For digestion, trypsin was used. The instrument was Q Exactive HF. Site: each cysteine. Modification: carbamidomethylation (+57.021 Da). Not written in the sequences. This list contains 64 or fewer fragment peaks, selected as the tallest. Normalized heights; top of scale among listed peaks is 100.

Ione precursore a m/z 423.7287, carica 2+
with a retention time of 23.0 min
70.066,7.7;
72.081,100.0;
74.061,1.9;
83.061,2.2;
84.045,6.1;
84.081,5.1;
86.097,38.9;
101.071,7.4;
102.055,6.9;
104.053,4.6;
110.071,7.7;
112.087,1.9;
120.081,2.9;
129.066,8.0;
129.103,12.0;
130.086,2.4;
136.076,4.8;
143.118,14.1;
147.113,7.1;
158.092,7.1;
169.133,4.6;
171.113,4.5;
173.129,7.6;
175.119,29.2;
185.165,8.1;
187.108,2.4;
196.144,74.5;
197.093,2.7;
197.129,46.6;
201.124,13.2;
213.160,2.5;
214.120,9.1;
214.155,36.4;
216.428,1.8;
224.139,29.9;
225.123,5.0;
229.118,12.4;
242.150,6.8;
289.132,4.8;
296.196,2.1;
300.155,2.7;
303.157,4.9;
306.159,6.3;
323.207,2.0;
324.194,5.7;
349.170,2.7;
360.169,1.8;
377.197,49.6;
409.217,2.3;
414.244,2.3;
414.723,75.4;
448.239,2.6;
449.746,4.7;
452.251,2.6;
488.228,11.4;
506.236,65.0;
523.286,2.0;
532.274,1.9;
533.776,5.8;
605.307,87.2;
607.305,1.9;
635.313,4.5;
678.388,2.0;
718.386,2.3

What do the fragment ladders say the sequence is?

The neutral mass of the precursor (m/z 423.7287, 2+) is 845.443 Da.

y fragments, read from the C-terminus, starting with one water and one proton (19.018):
y1 175.119: +156.101 = R
y2 306.159: +131.040 = M
y3 377.197: +71.038 = A
y4 506.236: +129.039 = E
y5 605.307: +99.071 = V
y6 718.386: +113.079 = L/I
Gap from the last y ion to MH+: 128.06 = Q

The spectrum is assigned to QIVEAMR, calculated mass 845.443 Da. The ladders do not distinguish L from I.

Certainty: secure
Peak identities: 72.081 = immonium V, 605.307 = y5, 414.723 = precursor-18^2, 506.236 = y4, 377.197 = y3, 86.097 = immonium L/I, 214.155 = a2, 224.139 = b2-18, 175.119 = y1, 201.124 = internal VE-28, 229.118 = internal VE, 488.228 = y4-18, 185.165 = internal IV-28, 101.071 = a1, 158.092 = y1-17, 102.055 = immonium E, 242.150 = b2, 306.159 = y2, 84.045 = immonium E-18, 324.194 = b3-17, 225.123 = b2-17, 303.157 = y5^2, 289.132 = y2-17, 104.053 = immonium M, 300.155 = internal VEA, 452.251 = b4-18, 213.160 = internal IV, 718.386 = y6, 323.207 = b3-18, 523.286 = b5-18, 112.087 = immonium R-17, 360.169 = y3-17